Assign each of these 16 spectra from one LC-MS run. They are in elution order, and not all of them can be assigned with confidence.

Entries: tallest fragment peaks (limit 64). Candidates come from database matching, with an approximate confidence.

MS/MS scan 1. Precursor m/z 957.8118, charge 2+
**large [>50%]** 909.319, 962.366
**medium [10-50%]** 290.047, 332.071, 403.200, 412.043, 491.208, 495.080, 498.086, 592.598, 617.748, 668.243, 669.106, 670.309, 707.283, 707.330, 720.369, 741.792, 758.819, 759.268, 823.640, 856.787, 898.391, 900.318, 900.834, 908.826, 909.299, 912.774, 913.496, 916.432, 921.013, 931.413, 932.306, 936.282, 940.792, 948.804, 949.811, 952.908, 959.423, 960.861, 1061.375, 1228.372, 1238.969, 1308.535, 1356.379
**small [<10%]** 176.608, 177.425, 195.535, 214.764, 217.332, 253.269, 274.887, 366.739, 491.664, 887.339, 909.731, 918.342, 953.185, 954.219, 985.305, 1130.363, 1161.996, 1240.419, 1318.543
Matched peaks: y4 = 491.208 | y6 = 707.283 | y14^2+ = 856.787 | prec-H3PO4^2+ = 908.826 | prec-H2O^2+ = 948.804 | y9-H3PO4 = 962.366 | y11 = 1356.379
Top candidate: SDVQEES[Phospho]EGS[Phospho]DTDDNK [40%] / S[Phospho]DVQEESEGS[Phospho]DTDDNK [25%] / S[Phospho]DVQEES[Phospho]EGSDTDDNK [25%]

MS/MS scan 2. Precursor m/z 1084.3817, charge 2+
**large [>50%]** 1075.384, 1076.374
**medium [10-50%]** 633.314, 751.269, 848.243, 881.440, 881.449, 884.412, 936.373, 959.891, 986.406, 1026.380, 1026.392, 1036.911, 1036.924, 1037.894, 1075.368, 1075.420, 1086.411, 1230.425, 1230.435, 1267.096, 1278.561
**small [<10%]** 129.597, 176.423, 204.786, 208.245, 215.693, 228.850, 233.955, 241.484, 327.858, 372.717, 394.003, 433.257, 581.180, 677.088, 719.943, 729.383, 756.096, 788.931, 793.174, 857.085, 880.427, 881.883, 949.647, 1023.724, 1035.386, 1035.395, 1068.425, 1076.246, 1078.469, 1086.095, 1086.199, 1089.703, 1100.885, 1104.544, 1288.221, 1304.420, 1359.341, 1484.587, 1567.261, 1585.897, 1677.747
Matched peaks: y5 = 633.314 | b7 = 848.243 | prec-H3PO4^2+ = 1035.386 | prec-H2O^2+ = 1075.368 | y9 = 1086.411
Top candidate: EHS[Phospho]PDSDAYNS[Phospho]GDDKNEK [50%] / EHS[Phospho]PDSDAY[Phospho]NSGDDKNEK [5%]

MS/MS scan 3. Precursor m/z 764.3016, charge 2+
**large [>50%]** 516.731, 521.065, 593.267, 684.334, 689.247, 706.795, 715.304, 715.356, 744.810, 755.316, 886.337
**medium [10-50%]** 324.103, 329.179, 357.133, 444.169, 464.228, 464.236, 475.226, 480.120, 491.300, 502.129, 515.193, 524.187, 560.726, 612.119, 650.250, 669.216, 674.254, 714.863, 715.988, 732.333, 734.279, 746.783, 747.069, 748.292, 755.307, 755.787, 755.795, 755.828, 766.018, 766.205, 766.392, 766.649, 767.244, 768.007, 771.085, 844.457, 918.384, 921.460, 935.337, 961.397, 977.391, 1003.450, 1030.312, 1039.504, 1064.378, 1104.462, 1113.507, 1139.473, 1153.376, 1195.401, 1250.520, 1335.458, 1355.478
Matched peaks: y4 = 464.228 | b7-NH3^2+ = 524.187 | y5 = 593.267 | y10-NH3^2+ = 674.254 | prec-H3PO4^2+ = 715.304 | prec-H2O^2+ = 755.307 | prec-NH3^2+ = 755.787 | b6 = 935.337 | b7 = 1064.378 | b8 = 1195.401 | b10-H2O = 1335.458
Top candidate: YQRDY[Phospho]EEMASR [85%] / Y[Phospho]QRDYEEMASR [5%]
Order not shown by the fragments: Y1-E6, A9-R11

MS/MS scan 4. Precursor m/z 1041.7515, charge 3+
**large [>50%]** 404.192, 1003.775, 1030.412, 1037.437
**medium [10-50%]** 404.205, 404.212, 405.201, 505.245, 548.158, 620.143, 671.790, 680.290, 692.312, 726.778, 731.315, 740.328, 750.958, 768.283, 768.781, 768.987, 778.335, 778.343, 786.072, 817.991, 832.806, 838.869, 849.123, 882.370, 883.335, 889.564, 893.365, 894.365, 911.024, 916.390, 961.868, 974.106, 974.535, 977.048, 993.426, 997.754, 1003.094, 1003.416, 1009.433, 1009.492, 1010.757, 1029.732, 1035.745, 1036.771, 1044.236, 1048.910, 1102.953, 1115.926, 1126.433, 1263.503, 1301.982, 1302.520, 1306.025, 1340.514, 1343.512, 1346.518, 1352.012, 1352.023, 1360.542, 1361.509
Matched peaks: y3 = 404.192 | y4 = 505.245 | b15-NH3^2+ = 671.790 | b15^2+ = 680.290 | y14^2+ = 768.283 | y14^2+ isotope = 768.781 | y7 = 778.343 | y8 = 893.365 | y8 isotope = 894.365 | b20-H3PO4^2+ = 916.390 | y18^2+ = 961.868 | b11-H2O = 1009.433 | prec-H2O^3+ = 1035.745 | y20^2+ = 1048.910 | b23^2+ = 1115.926 | y12-H3PO4 = 1263.503 | y26^2+ = 1306.025 | y27-H2O^2+ = 1340.514 | b28-NH3^2+ = 1352.012 | b28^2+ = 1360.542 | y12 = 1361.509
Top candidate: HSSNSSSGPVSSSSATQSSS[Phospho]SDVDSDATPC[Carbamidomethyl]K [30%] / HSSNSSSGPVSSSSATQSSSS[Phospho]DVDSDATPC[Carbamidomethyl]K [15%] / HSSNSSSGPVSSSSATQSS[Phospho]SSDVDSDATPC[Carbamidomethyl]K [15%] / HSSNSSSGPVSSSSATQS[Phospho]SSSDVDSDATPC[Carbamidomethyl]K [10%]

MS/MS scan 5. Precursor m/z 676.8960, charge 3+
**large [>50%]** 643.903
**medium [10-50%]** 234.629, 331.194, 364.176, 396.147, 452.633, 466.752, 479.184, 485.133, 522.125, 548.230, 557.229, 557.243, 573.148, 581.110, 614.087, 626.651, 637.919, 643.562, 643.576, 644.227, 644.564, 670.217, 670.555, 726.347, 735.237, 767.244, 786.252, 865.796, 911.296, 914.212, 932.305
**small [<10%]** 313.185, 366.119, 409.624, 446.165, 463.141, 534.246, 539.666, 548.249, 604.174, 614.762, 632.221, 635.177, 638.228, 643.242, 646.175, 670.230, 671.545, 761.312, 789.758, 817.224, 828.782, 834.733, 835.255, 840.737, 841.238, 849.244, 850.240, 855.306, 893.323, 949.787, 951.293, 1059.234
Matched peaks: y9^2+ = 643.242 | prec-H3PO4^3+ = 644.227 | prec-H3PO4^3+ isotope = 644.564 | b9-H2O^2+ = 670.230 | b10-NH3^2+ = 735.237 | y11-NH3^2+ = 789.758 | b13^2+ = 932.305 | y13-NH3^2+ = 949.787
Top candidate: IC[Carbamidomethyl]C[Carbamidomethyl]T[Phospho]EKLY[Phospho]EEDDM[Oxidation]F [60%]

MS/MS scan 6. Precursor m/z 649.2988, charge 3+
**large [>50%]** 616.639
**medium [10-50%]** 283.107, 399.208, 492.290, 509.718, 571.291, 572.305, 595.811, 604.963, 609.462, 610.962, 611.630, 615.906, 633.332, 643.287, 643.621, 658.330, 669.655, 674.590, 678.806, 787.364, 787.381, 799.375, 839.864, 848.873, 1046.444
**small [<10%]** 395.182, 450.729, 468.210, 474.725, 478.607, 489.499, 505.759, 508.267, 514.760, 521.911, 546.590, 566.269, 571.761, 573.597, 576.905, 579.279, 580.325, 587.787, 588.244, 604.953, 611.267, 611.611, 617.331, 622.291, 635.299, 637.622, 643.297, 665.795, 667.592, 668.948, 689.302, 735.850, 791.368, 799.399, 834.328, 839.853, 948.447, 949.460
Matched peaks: y3 = 399.208 | y8^2+ = 450.729 | b9-H3PO4^2+ = 474.725 | b4 = 492.290 | y9-H2O^2+ = 505.759 | y9^2+ = 514.760 | y5 = 571.291 | prec-H3PO4^3+ = 616.639 | y12-H3PO4^2+ = 635.299 | prec-H2O^3+ = 643.297 | prec-NH3^3+ = 643.621 | y6 = 658.330 | y13-H3PO4^2+ = 678.806 | y7 = 787.364 | y15-H3PO4^2+ = 799.375 | y15-NH3^2+ = 839.853 | b9-H3PO4 = 948.447 | b9 = 1046.444
Top candidate: LHQLSGS[Phospho]DQLESTAHSR [65%] / LHQLS[Phospho]GSDQLESTAHSR [35%]

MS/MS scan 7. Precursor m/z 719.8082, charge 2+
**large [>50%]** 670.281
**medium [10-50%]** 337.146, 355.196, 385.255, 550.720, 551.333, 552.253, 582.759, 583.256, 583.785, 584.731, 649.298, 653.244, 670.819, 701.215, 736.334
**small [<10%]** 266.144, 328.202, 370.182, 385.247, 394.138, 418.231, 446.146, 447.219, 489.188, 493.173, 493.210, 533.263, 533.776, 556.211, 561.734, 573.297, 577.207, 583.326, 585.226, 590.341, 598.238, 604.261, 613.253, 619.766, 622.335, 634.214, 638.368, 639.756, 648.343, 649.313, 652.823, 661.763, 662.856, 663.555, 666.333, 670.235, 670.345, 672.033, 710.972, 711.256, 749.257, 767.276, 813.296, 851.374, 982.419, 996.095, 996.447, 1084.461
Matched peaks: y3 = 385.255 | y9-H3PO4^2+ = 533.263 | y5-H3PO4 = 551.333 | y4 = 552.253 | y10-H3PO4^2+ = 583.785 | y5 = 649.313 | prec-H3PO4^2+ = 670.819
Top candidate: SSTPLHS[Phospho]PS[Phospho]PIR [65%] / SST[Phospho]PLHSPS[Phospho]PIR [15%]

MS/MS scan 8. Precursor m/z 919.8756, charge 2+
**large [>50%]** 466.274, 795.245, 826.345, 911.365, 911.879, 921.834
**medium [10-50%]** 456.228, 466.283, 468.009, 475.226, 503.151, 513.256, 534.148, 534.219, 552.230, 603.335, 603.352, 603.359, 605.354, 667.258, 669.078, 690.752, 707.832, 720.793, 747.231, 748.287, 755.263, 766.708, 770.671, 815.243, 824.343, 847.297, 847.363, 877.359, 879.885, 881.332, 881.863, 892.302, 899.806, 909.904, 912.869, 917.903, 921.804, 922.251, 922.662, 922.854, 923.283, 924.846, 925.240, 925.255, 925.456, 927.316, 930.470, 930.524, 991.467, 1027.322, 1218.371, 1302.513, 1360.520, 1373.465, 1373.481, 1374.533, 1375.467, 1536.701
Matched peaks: y4 = 466.274 | b5-H2O = 534.219 | b5 = 552.230 | y5 = 603.335 | b6 = 667.258 | prec-NH3^2+ = 911.365 | b10 = 1373.465
Top candidate: STAYEDY[Phospho]YYHPPPR [70%] / STAYEDYY[Phospho]YHPPPR [10%]

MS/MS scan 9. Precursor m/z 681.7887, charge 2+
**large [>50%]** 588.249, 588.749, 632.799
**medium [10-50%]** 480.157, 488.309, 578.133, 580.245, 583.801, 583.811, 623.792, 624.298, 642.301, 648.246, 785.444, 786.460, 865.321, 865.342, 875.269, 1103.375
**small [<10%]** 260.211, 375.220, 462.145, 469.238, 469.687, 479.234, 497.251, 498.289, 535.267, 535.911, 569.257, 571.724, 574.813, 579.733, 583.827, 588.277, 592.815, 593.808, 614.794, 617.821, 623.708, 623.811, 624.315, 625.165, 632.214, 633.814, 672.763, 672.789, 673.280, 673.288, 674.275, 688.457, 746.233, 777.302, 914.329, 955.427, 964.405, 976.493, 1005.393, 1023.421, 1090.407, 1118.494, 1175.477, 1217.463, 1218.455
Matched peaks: y3 = 375.220 | b4-H3PO4 = 480.157 | y4 = 488.309 | b4 = 578.133 | prec-H3PO4^2+ = 632.799 | b6-H3PO4 = 648.246 | prec-H2O^2+ = 672.789 | prec-NH3^2+ = 673.280 | prec-H2O^2+ isotope = 673.288 | b6 = 746.233 | b7-H3PO4 = 777.302 | y7 = 785.444 | b7 = 875.269 | b9-H3PO4 = 1005.393 | b9 = 1103.375 | b10-H3PO4 = 1118.494
Top candidate: RS[Phospho]SS[Phospho]PAELDLK [50%] / RSS[Phospho]S[Phospho]PAELDLK [35%] / RS[Phospho]S[Phospho]SPAELDLK [10%]

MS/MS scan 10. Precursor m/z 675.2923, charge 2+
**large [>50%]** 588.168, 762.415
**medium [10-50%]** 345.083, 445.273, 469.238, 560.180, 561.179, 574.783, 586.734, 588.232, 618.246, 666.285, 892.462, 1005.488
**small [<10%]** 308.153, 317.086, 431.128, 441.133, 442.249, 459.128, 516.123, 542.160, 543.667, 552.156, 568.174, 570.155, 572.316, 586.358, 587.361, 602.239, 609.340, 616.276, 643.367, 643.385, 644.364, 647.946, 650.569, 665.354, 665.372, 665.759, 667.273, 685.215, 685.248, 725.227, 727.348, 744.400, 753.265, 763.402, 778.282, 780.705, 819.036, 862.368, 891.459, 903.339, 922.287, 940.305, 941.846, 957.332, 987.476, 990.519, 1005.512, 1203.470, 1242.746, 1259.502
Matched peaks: a2 = 317.086 | b2 = 345.083 | a3 = 431.128 | b3 = 459.128 | int(PGSQV) = 469.238 | b4-H2O = 570.155 | b4 = 588.168 | y6 = 665.354 | prec-H2O^2+ = 666.285 | b5 = 685.215 | b6-NH3 = 725.227 | y7-H2O = 744.400 | y7 = 762.415 | y8 = 891.459 | b8-NH3 = 940.305 | b8 = 957.332 | y9-H2O = 987.476 | y9 = 1005.488 | b10 = 1203.470
Top candidate: TY[Phospho]NEPGSQVFK [99%]
Order not shown by the fragments: T1-Y2, G6-Q8, V9-F10

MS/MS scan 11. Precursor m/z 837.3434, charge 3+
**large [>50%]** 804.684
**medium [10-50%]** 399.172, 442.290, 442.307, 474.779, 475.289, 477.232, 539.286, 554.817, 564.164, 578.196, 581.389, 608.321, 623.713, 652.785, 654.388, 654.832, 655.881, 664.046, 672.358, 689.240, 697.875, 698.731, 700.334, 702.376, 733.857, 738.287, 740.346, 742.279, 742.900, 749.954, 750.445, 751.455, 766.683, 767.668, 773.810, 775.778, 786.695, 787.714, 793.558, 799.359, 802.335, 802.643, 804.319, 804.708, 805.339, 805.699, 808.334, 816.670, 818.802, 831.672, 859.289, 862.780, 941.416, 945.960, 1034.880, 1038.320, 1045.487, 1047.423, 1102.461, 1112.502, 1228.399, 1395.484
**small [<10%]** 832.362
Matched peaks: y4 = 442.307 | y9^2+ = 474.779 | b12-H2O^2+ = 689.240 | y7 = 750.445 | prec-H3PO4^3+ = 804.684 | y21^3+ = 808.334 | prec-NH3^3+ = 831.672 | b18^2+ = 1034.880 | b9 = 1038.320 | y18^2+ = 1047.423 | y19-H2O^2+ = 1102.461 | b12 = 1395.484
Top candidate: SNSQSDS[Phospho]HDEEVS[Phospho]PTPPNPVVK [30%] / SNSQS[Phospho]DSHDEEVS[Phospho]PTPPNPVVK [25%] / S[Phospho]NSQSDSHDEEVS[Phospho]PTPPNPVVK [10%] / SNSQSDSHDEEVS[Phospho]PT[Phospho]PPNPVVK [5%]

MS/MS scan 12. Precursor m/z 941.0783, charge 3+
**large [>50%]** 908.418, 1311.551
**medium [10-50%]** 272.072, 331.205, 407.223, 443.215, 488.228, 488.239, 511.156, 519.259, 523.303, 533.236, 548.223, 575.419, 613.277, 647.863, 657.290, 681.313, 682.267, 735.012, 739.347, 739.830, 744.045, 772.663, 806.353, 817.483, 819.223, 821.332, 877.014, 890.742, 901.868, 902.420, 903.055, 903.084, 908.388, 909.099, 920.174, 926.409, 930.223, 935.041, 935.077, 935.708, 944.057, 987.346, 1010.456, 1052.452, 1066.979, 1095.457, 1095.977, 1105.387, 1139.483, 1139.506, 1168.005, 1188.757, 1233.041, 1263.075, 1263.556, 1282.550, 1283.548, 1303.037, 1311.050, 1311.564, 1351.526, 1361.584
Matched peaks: b5 = 488.239 | y12-H2O^2+ = 613.277 | b9 = 806.353 | prec-H3PO4^3+ = 908.418 | prec-H2O^3+ = 935.077 | y20^2+ = 1095.457 | y11-NH3 = 1139.506 | y24^2+ = 1282.550 | y25^2+ = 1311.050 | y26^2+ = 1361.584
Top candidate: VTGTEGSSSTLVDY[Phospho]TSTSSTGGS[Phospho]PVRK [10%] / VTGTEGSSSTLVDYTSTSS[Phospho]TGGS[Phospho]PVRK [5%] / VTGTEGSSSTLVDYTS[Phospho]TSSTGGS[Phospho]PVRK [5%] / VTGTEGSSSTLVDYTSTS[Phospho]STGGS[Phospho]PVRK [5%]

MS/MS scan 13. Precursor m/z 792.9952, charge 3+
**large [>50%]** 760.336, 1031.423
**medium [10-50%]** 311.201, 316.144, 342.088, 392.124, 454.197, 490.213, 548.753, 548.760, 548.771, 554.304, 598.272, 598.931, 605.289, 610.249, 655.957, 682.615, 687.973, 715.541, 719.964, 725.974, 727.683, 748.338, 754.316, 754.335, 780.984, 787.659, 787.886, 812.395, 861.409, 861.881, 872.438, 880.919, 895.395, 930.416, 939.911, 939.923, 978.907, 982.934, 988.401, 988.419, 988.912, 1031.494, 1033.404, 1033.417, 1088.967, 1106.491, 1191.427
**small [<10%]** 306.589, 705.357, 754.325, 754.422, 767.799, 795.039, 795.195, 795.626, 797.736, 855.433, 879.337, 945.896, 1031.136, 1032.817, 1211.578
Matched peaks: b3 = 316.144 | b5 = 490.213 | y10^2+ = 548.760 | y4 = 554.304 | y13^2+ = 705.357 | prec-H3PO4^3+ = 760.336 | y17-H3PO4^2+ = 895.395 | y18-H2O^2+ = 978.907 | y19^2+ = 1031.423 | b20^2+ = 1033.404
Top candidate: SDLSSS[Phospho]SGS[Phospho]LSLSHGSSSLEHR [25%] / SDLSSSS[Phospho]GS[Phospho]LSLSHGSSSLEHR [20%] / SDLSSS[Phospho]S[Phospho]GSLSLSHGSSSLEHR [20%]

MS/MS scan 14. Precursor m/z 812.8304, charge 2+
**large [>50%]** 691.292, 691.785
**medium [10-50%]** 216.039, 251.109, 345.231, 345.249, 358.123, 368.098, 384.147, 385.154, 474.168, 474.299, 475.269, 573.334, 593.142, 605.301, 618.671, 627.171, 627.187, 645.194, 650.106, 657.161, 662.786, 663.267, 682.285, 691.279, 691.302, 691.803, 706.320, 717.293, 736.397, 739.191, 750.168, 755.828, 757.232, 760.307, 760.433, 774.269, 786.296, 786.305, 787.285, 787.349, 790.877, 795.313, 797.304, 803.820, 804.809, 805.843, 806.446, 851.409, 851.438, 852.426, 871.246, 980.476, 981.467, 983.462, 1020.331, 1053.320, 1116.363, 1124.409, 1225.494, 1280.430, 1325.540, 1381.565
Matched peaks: y3 = 345.231 | b4-H2O = 384.147 | y5 = 573.334 | b5-H2O = 627.187 | b5 = 645.194 | y10^2+ = 662.786 | y11-H2O^2+ = 682.285 | y11^2+ = 691.292 | y6 = 736.397 | prec-H2O^2+ = 803.820 | y7 = 851.438 | b7-H2O = 871.246 | y8 = 980.476 | b10 = 1280.430 | y11 = 1381.565
Top candidate: DQGTY[Phospho]EDYVEGLR [99%]
Order not shown by the fragments: D1-Q2, T4-Y5, V9-E10, G11-R13

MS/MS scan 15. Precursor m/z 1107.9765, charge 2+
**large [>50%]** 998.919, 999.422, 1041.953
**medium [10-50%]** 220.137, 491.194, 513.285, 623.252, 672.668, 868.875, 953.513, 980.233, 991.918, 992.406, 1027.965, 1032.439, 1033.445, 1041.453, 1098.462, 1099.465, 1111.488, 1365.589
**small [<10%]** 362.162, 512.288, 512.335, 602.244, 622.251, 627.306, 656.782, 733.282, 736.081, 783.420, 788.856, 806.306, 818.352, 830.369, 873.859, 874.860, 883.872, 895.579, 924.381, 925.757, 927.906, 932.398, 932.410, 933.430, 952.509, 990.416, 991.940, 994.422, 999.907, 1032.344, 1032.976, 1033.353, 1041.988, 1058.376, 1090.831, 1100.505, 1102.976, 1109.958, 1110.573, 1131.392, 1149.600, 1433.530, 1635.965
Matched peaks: y3 = 362.162 | y4 = 491.194 | b5 = 512.288 | b6 = 627.306 | b7 = 783.420 | b14-NH3^2+ = 788.856 | y17-NH3^2+ = 990.416 | b17^2+ = 991.918 | y17^2+ = 998.919 | y17^2+ isotope = 999.422 | b18-H2O^2+ = 1032.439 | b18^2+ = 1041.453 | b18^2+ isotope = 1041.953 | prec-NH3^2+ = 1099.465 | b11 = 1149.600
Top candidate: FAPPVDRPAPTY[Phospho]SNMEEVD [70%] / FAPPVDRPAPTYS[Phospho]NMEEVD [30%]

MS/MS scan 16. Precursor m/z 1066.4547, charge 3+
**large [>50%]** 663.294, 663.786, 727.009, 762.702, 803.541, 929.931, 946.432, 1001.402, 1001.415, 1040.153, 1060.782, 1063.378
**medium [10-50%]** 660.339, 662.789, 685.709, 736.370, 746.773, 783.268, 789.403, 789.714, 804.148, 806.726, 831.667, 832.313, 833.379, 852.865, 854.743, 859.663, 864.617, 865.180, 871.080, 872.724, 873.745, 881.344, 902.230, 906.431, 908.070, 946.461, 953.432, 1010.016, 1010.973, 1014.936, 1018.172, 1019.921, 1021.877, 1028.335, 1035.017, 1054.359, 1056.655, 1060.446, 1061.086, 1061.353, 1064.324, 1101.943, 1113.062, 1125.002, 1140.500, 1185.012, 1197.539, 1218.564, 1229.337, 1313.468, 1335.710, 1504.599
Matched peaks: y12^2+ = 662.789 | y15^2+ = 833.379 | y17^2+ = 946.432 | prec-H2O^3+ = 1060.446 | prec-H2O^3+ isotope = 1060.782 | b9 = 1063.378 | y20^2+ = 1125.002
Top candidate: QEQS[Phospho]PNANNDQPEDLIQGC[Carbamidomethyl]SESDSSVLR [50%] / NPWGEVEWTGAWSDSSSEWNNVDPYER [5%]

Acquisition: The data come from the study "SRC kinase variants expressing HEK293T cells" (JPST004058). Species sampled: Homo sapiens. Sample details: strain: HEK293T; material: cell lysate; extract: TiO2 phosphopeptide enrichment. For digestion, trypsin was used.